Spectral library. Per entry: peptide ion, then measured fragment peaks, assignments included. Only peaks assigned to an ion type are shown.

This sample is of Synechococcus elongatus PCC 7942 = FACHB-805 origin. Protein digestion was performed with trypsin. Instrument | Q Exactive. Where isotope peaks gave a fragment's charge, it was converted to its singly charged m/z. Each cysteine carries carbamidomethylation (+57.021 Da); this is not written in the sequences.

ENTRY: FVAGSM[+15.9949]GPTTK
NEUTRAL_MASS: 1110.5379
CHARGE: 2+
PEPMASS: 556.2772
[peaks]
[120.081,100] <imm. F>
[129.066,1] <internal AG>
[129.102,8] <y1-18>
[130.086,5] <y1-17>
[147.112,4] <y1>
[171.113,1] <internal VA>
[219.149,81] <a2>
[247.144,22] <b2>
[256.128,3] <internal GPT>
[318.177,1] <b3>
[375.202,1] <b4>
[446.262,4] <y4>
[503.281,5] <y5>
[737.341,2] <y7>
[794.374,7] <y8>
[801.409,27] <y9-64>
[865.406,29] <y9>
Assignment confidence: 99%